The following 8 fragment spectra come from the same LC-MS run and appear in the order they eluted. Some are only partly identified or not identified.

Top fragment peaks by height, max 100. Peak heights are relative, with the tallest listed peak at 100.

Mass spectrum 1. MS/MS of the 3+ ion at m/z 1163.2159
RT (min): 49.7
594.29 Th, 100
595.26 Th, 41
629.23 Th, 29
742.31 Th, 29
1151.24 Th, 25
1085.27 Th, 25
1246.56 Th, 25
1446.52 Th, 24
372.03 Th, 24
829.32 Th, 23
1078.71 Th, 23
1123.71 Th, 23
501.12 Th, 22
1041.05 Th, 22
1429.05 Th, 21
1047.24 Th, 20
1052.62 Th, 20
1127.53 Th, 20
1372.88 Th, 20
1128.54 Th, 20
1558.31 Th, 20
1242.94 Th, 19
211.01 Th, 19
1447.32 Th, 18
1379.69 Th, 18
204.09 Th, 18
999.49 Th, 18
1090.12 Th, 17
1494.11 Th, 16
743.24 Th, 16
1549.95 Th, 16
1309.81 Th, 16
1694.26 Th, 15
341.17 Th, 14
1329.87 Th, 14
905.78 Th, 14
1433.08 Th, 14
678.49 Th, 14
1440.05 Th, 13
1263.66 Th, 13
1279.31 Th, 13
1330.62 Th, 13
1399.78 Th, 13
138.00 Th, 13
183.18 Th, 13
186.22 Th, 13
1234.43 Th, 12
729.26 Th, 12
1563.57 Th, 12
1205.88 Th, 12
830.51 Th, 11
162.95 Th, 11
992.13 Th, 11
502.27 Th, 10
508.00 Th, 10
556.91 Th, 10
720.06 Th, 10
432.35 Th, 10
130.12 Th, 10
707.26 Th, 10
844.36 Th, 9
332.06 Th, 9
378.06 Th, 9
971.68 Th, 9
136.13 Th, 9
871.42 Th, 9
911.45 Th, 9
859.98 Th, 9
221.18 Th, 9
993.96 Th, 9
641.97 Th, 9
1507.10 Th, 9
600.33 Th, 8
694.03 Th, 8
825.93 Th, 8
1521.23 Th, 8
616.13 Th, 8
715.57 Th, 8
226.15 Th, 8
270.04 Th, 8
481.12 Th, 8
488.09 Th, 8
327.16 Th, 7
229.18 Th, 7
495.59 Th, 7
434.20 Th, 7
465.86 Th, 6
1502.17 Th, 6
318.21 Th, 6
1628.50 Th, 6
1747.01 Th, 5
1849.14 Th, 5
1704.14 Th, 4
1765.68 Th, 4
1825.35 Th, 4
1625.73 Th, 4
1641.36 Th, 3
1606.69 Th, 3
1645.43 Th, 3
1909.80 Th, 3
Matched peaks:
204.09 y2
341.17 y3
594.29 y5
1123.71 y20 2+
1329.87 y24 2+
1494.11 y27 2+
1558.31 y28 2+
372.03 b3
501.12 b4
629.23 b5
742.31 b6
829.32 b7
999.49 b9
729.26 b13 2+
911.45 b8-NH3
136.13 Y immonium
502.27 b4 iso1
595.26 y5 iso1
743.24 b6 iso1
830.51 b7 iso1
Assignment: AYHEQLSVAEITNACFEPANQMVKCDPRHGK isolated at M+1
Confidence in the match: 85%
Other contenders: anything else (15%)
Calculated mass: 3485.6279 Da

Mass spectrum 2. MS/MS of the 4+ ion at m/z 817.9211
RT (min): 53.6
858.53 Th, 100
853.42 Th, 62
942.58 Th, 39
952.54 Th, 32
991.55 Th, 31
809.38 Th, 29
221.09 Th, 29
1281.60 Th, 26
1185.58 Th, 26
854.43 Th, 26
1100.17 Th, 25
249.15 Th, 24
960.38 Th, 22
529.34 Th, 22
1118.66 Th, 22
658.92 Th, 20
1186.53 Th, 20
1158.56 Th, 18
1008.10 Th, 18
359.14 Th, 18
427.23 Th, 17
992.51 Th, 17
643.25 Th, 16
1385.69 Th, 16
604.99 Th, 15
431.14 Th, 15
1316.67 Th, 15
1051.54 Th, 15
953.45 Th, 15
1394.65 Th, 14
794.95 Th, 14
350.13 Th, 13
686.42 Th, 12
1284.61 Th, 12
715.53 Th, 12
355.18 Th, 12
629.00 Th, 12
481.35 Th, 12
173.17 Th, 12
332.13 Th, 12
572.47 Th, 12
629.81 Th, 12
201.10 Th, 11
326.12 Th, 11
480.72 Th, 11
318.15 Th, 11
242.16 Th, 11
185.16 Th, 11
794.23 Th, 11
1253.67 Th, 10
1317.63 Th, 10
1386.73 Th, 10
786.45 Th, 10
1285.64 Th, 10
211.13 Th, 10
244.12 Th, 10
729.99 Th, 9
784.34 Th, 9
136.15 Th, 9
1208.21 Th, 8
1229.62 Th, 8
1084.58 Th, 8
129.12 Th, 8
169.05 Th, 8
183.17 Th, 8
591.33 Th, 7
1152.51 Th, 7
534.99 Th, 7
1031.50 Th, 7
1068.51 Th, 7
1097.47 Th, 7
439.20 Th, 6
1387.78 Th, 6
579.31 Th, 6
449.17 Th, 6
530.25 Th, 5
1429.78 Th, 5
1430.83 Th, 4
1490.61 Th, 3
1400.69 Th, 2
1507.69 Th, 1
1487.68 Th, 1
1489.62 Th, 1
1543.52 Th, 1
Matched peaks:
244.12 y2
529.34 y5
853.42 y8
427.23 y8 2+
952.54 y9
1051.54 y10
1152.51 y11
1253.67 y12
136.15 b2 2+
572.47 b10 2+
686.42 b12 2+
729.99 b13 2+
858.53 b15 2+
942.58 b17 2+
1008.10 b18 2+
1158.56 b21 2+
1208.21 b22 2+
1100.17 b20-H2O 2+
530.25 y5 iso1
854.43 y8 iso1
953.45 y9 iso1
Assignment: RNDSTRLTQADISEQPAMTTVVPQVPTSPK isolated at M+1
Confidence in the match: 99%
Calculated mass: 3266.6565 Da

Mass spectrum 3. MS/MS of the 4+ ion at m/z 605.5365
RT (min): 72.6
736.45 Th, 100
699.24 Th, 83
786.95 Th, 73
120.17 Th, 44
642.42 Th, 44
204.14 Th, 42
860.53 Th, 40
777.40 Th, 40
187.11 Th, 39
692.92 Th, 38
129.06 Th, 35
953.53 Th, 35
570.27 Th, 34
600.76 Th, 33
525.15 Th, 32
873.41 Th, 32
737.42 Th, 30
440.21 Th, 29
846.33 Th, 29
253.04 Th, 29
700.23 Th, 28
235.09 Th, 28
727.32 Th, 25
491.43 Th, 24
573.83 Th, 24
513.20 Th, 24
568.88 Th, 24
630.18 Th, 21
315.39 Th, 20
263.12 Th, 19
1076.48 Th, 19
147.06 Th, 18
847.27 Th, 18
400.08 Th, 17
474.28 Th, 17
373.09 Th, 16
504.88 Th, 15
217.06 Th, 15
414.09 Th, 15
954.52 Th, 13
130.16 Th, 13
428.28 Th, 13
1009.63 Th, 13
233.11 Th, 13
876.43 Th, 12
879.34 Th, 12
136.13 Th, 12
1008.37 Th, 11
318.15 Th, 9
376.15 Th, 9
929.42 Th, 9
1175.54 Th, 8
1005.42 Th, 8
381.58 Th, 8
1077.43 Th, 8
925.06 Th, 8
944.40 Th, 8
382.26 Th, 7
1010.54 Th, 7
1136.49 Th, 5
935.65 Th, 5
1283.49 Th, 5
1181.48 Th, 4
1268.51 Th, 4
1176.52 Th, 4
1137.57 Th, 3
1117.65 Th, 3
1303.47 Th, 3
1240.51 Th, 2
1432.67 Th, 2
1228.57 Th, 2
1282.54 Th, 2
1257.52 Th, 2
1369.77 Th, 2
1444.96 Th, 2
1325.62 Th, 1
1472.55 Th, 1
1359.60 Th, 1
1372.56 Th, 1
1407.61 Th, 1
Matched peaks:
147.06 y1
204.14 y2
233.11 y4 2+
879.34 y8
440.21 y8 2+
1008.37 y9
504.88 y9 2+
568.88 y10 2+
1283.49 y11
642.42 y11 2+
692.92 y12 2+
736.45 y13 2+
491.43 y13 3+
786.95 y14 2+
525.15 y14 3+
860.53 y15 2+
925.06 y16 2+
953.53 y17 2+
253.04 b2
400.08 b3
513.20 b4
570.27 b5
699.24 b6
846.33 b7
474.28 b8 2+
1282.54 b11
129.06 y1-H2O
187.11 y2-NH3
727.32 y13-H2O 2+
944.40 y17-H2O 2+
235.09 b2-H2O
929.42 b8-H2O
600.76 prec-H2O 4+
120.17 F immonium
700.23 b6 iso1
847.27 b7 iso1
Assignment: HDFIGEFTSTFKEMRGAMEGK isolated at M+1
Confidence in the match: 99%
Calculated mass: 2417.1144 Da

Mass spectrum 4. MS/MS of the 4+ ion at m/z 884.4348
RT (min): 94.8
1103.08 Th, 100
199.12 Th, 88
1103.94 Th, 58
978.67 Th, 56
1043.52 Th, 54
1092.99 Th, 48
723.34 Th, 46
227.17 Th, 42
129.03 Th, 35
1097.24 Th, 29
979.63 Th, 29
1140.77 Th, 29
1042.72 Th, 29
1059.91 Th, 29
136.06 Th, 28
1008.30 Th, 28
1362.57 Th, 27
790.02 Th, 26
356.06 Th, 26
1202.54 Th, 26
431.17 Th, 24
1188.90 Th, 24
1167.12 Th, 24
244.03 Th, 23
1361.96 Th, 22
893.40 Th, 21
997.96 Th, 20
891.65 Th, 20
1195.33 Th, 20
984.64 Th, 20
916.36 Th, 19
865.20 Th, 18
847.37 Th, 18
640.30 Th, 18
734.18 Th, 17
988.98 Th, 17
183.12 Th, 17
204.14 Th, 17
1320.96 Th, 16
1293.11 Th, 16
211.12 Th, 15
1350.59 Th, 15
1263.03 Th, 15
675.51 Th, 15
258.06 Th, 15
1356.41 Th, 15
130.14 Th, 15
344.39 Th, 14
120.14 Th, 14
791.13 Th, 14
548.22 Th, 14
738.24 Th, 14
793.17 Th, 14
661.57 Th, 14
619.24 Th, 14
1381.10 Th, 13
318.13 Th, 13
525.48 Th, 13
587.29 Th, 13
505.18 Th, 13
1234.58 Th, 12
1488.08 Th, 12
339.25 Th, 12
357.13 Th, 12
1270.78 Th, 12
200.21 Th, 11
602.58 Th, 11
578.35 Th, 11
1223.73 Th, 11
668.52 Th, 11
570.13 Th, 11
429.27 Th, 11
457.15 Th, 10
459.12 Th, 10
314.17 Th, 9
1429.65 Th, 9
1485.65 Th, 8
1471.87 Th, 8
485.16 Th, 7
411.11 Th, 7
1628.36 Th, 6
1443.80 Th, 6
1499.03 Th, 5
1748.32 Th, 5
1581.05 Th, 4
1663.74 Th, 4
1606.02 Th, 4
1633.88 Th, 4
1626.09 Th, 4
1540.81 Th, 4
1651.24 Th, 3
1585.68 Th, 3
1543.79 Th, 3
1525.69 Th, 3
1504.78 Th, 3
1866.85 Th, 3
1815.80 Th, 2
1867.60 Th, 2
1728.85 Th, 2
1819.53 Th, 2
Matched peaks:
204.14 y2
318.13 y3
431.17 y4
723.34 y6
893.40 y8
1008.30 y9
847.37 y15 2+
978.67 y17 2+
1042.72 y18 2+
1092.99 y19 2+
1361.96 y24 2+
1059.91 y28 3+
1103.08 y29 3+
1140.77 y30 3+
227.17 b2
356.06 b3
570.13 b5
1202.54 b11
675.51 b12 2+
1263.03 b22 2+
1320.96 b23 2+
1356.41 b24 2+
129.03 y1-H2O
199.12 a2
120.14 F immonium
136.06 Y immonium
Assignment: ILEVDLKNGYGFVEFDDLRDADDAVYELNGK isolated at M+2
Confidence in the match: 80%
Other contenders: ILEVDLKN(+0.98)GYGFVEFDDLRDADDAVYELNGK isolated at M+1 (15%)

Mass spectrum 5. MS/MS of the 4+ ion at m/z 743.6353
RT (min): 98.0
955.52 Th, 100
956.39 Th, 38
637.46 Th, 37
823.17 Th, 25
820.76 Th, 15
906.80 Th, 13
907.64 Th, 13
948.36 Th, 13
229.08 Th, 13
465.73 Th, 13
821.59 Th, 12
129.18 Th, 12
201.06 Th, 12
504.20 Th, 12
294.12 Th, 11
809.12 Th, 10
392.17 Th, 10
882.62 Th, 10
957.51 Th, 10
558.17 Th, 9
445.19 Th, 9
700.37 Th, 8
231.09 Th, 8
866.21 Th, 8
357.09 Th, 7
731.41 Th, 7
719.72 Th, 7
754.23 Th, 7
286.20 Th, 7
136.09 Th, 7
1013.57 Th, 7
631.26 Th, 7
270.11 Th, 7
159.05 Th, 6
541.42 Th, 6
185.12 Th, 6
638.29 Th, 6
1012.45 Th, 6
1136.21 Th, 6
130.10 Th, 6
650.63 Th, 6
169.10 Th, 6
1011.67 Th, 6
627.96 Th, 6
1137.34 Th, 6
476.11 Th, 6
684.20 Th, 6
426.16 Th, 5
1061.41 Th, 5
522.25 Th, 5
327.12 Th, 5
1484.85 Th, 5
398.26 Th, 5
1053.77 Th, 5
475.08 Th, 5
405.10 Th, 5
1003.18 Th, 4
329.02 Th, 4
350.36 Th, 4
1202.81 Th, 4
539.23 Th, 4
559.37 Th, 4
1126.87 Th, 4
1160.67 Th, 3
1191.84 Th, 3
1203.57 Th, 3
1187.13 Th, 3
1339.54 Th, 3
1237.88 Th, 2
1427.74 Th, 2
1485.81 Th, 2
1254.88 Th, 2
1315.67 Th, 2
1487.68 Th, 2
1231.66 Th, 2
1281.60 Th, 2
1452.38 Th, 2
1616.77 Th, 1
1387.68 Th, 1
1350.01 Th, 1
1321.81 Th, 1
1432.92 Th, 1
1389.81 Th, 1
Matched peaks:
294.12 y2
522.25 y4
957.51 y8
1427.74 y12
1484.85 y13
906.80 y17 2+
955.52 y18 2+
637.46 y18 3+
1012.45 y19 2+
1136.21 y21 2+
823.17 y23 3+
229.08 b2
286.20 b3
357.09 b4
504.20 b5
700.37 b7
948.36 b9
1061.41 b10
1387.68 b14
129.18 y1-H2O
731.41 y6-H2O
201.06 a2
820.76 y15 2+ or b17 2+
1485.81 y13 iso1
Assignment: VEGAFPVTM(+15.99)LPGDGVGPELMHAVKEVFK isolated at M+1
Confidence in the match: 99%
Calculated mass: 2969.5031 Da

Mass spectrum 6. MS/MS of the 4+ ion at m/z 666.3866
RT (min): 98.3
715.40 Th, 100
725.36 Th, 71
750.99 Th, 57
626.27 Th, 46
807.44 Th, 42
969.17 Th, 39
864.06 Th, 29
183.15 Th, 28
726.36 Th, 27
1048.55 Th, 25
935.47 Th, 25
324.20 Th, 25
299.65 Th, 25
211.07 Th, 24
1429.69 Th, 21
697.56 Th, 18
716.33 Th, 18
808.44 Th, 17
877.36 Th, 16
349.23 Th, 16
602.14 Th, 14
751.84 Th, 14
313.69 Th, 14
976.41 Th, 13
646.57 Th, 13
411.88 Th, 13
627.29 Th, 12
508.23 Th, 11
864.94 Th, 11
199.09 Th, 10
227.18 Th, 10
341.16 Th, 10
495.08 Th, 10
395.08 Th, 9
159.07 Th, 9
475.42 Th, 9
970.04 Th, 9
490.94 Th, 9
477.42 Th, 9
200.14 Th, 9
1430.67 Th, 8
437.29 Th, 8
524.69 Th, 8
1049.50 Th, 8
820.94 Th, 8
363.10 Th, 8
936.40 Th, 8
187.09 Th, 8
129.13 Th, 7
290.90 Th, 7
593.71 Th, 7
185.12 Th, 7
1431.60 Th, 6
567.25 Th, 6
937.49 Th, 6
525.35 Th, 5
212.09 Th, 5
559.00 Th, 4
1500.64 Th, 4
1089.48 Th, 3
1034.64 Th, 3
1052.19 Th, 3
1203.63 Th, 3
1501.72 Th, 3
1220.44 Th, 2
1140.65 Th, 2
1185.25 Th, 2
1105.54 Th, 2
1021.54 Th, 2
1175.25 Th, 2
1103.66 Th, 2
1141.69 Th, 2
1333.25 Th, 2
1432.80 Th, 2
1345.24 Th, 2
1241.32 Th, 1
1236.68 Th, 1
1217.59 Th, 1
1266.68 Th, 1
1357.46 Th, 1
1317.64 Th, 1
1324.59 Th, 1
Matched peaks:
877.36 y8
976.41 y9
1089.48 y10
1203.63 y11
1429.69 y13
715.40 y13 2+
477.42 y13 3+
1500.64 y14
750.99 y14 2+
807.44 y15 2+
864.06 y16 2+
969.17 y18 2+
646.57 y18 3+
626.27 b5
313.69 b5 2+
725.36 b6
363.10 b6 2+
411.88 b7 2+
935.47 b8
1048.55 b9
524.69 b9 2+
1021.54 b18 2+
129.13 y1-H2O
495.08 b4-H2O or y14-H2O 3+
602.14 y6-H2O or y11 2+
627.29 b5 iso1
726.36 b6 iso1
936.40 b8 iso1
1049.50 b9 iso1
1430.67 y13 iso1
1501.72 y14 iso1
Assignment: ELRNLVPLLLAPENLVEKEISGSK isolated at M+1
Confidence in the match: 99%
Calculated mass: 2660.5113 Da

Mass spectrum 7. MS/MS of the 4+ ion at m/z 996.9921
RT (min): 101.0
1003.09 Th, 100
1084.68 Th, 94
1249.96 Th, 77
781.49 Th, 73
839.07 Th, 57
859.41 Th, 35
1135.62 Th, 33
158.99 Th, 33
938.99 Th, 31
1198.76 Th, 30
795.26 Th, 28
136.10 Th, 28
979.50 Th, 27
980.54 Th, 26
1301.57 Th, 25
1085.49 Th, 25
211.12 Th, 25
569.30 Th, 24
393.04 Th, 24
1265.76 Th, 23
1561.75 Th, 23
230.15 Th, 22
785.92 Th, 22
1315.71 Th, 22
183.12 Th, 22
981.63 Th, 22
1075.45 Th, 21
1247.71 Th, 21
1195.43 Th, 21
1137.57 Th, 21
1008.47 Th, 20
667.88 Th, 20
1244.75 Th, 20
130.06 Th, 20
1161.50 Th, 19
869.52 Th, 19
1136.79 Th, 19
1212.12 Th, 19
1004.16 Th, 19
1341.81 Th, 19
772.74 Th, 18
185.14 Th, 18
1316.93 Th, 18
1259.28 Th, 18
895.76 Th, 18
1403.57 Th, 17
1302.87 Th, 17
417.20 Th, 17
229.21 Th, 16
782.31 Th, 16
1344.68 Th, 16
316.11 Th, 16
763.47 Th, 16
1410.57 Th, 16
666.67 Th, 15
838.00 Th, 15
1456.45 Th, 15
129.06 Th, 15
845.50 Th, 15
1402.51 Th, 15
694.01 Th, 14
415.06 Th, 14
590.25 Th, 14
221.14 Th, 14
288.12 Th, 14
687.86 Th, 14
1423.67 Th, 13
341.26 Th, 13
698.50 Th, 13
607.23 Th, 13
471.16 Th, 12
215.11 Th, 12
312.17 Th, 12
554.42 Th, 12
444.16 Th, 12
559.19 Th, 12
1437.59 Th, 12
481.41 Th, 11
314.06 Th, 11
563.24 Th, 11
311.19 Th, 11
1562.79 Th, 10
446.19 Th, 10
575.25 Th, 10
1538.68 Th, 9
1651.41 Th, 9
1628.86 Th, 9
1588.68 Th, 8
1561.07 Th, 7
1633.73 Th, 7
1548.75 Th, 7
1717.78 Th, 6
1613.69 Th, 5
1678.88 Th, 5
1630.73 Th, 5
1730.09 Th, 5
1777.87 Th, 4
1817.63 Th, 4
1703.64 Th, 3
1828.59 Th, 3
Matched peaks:
979.50 y8
1135.62 y10
1561.75 y14
781.49 y14 2+
839.07 y15 2+
938.99 y17 2+
1003.09 y19 2+
1084.68 y20 2+
1198.76 y22 2+
569.30 b5
1301.57 b11
1402.51 b12
1588.68 b13
1717.78 b14
859.41 b14 2+
1212.12 b21 2+
1538.68 b28 2+
1548.75 y28-H2O 2+
795.26 y6 or b13 2+
136.10 Y immonium
158.99 W immonium
1136.79 y10 iso1
1562.79 y14 iso1
Assignment: VRDVVWDDQGMTWEVYGASLDPESLGVAIQNHLQR isolated at M+1
Confidence in the match: 99%
Calculated mass: 3982.9272 Da

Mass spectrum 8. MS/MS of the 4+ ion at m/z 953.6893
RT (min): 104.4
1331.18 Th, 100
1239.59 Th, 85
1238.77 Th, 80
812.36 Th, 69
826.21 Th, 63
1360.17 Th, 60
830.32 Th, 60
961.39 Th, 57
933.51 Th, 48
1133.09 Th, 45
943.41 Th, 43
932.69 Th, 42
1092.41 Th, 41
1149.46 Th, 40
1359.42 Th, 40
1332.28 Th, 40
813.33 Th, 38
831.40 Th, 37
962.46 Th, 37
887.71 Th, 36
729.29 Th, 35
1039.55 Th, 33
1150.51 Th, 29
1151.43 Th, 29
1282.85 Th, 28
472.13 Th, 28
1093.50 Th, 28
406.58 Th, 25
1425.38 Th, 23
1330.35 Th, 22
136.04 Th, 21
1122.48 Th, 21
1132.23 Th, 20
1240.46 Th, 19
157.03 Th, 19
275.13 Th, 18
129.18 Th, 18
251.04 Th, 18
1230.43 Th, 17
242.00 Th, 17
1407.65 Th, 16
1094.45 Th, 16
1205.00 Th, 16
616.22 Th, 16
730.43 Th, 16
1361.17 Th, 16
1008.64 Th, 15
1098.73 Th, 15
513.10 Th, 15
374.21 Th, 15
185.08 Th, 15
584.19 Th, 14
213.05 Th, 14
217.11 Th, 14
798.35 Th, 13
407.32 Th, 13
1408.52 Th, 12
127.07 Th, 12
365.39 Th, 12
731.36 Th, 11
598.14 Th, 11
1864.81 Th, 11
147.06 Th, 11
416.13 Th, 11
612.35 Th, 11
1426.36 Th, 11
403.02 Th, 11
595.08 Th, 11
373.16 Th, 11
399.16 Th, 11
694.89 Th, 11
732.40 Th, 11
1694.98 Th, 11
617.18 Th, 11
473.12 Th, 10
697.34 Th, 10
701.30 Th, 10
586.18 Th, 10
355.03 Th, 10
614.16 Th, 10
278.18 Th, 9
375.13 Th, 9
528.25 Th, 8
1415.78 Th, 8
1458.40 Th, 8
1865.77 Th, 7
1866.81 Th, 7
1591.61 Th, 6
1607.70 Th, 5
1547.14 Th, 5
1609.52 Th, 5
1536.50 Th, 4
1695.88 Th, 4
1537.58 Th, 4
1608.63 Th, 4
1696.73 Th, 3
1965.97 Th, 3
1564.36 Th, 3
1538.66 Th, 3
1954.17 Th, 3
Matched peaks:
147.06 y1
275.13 y2
374.21 y3
1538.66 y13
1609.52 y14
1696.73 y15
1866.81 y17
1965.97 y18
1239.59 y22 2+
1282.85 y23 2+
1360.17 y25 2+
1425.38 y26 2+
251.04 b2
616.22 b5
729.29 b6
365.39 b6 2+
830.32 b7
961.39 b8
1092.41 b9
1149.46 b10
1591.61 y14-H2O
598.14 b5-H2O
812.36 b7-H2O
943.41 b8-H2O
701.30 a6
416.13 b7 2+ or y7-H2O 2+
730.43 b6 iso1
813.33 b7-H2O iso1
831.40 b7 iso1
962.46 b8 iso1
1093.50 b9 iso1
1150.51 b10 iso1
Assignment: HLMSFLTMMGPSPDWNVGLSAEDLCTKECGWVQK isolated at M+1
Confidence in the match: 90%
Other contenders: HLMSFLTMMGPSPDWN(+0.98)VGLSAEDLCTKECGWVQK (5%)
Calculated mass: 3809.7384 Da

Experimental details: Sample origin: Mus musculus. The sample: strain: Swiss; material: brain synaptic membrane fraction; time: postnatal day 15; extract: co-immunoprecipitation, on-bead tryptic digest. The sample was digested using trypsin. Mass spectrometer Orbitrap Fusion, fragmentation HCD. The fragment scans are low resolution (about ±0.5 m/z).